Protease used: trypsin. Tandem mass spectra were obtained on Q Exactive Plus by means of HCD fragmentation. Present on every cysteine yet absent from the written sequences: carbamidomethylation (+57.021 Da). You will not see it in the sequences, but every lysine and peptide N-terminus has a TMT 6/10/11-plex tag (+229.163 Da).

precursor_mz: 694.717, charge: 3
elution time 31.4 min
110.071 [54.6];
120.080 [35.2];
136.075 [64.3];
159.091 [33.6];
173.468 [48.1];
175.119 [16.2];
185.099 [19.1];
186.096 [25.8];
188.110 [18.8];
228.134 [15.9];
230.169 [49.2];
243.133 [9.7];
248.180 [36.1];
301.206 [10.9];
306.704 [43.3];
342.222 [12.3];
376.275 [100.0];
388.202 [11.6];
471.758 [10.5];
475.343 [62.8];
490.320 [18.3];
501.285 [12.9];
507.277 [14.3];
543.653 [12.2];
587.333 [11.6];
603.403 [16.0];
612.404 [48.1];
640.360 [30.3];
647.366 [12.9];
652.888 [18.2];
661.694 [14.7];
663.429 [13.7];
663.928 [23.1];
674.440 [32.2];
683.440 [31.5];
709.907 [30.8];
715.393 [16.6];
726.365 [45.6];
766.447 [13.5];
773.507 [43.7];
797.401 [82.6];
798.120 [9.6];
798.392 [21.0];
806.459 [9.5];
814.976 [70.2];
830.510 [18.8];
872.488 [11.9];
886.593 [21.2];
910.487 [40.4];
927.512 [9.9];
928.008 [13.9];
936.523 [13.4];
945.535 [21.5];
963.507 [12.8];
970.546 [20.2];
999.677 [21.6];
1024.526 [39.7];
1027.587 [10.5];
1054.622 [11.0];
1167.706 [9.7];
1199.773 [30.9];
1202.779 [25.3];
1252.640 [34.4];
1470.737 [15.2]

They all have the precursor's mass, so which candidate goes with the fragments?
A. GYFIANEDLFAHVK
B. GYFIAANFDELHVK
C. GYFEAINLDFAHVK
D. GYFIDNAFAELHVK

The answer is C. b and y ions matched in the spectrum: 10 for A, 5 for B, 14 for C and 5 for D.

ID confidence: near certain, 99%
Fragment matches: {"immonium H": 110.071, "immonium F": 120.080, "immonium Y": 136.075, "int(IN)": 228.134, "tag ion": 230.169, "y3^2+": 306.704, "y4^2+": 342.222, "y1": 376.275, "y2": 475.343, "y3": 612.404, "y4": 683.440, "b4": 726.365, "b5": 797.401, "y5": 830.510, "b6": 910.487, "y6": 945.535, "b7": 1024.526, "b9": 1252.640, "b11": 1470.737}